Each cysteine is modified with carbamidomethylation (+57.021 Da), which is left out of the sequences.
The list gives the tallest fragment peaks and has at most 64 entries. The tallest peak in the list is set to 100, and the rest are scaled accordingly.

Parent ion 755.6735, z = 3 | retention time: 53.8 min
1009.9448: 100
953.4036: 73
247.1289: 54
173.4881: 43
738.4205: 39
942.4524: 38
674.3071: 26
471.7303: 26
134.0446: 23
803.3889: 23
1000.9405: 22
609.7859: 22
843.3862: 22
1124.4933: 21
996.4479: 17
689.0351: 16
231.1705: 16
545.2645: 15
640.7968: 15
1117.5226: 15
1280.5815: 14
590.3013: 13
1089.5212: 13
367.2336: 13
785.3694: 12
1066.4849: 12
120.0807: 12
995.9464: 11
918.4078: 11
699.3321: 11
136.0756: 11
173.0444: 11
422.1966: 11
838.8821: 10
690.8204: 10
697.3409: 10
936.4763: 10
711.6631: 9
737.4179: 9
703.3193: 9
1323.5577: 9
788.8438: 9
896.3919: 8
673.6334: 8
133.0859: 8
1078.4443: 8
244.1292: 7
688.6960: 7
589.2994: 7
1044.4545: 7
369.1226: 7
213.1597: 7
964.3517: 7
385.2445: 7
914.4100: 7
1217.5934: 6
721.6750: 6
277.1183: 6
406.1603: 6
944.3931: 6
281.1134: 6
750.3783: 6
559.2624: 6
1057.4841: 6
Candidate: DKPSGDTAAVFEEGGDVDDLLD [90%]
Modified residues: none; Formula: C95H145N23O41; Monoisotopic mass: 2263.9968 Da; Share of listed intensity explained: 52%; Backbone bonds with an ion: 10 of 21; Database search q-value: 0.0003; From protein: X-ray repair cross-complementing protein 5 (XRCC5, P13010); Location: 709-730; Protein's organism: Homo sapiens; Measured neutral mass: 2263.999 Da; Order not shown by the fragments: D1-K2, P3-A9, G14-D16, V17-D19
Fragment assignments: 1009.94: b20++, 953.40: b19++, 247.13: y2+, 942.45: b10+, 674.31: b13++, 471.73: b10++, 134.04: y1+, 1000.94: b20-H2O++, 609.79: b12++, 843.39: b9+, 545.26: b11++, 1089.52: b11+, 1066.48: b21++, 120.08: imm. F, 918.41: y9+, 422.20: b9++, 1323.56: y12+, 788.84: b16++, 244.13: b2+, 277.12: internal FE, 406.16: internal FEE, 944.39: b19-H2O++, 1057.48: b21-H2O++

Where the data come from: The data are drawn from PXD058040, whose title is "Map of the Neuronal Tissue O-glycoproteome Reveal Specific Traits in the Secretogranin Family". Sample species: Homo sapiens. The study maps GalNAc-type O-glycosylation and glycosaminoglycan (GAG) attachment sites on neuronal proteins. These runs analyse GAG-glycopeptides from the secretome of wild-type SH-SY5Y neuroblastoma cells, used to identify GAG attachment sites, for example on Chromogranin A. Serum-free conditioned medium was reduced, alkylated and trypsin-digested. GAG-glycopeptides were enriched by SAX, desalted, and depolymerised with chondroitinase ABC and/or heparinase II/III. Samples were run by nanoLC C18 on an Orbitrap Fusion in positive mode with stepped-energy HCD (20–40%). Experimental condition: strain: SH-SY5Y; material: conditioned culture medium (secretome); genotype: wild type; medium: serum-free RPMI. The proteins were cleaved with trypsin. These are HCD spectra acquired on Orbitrap Fusion.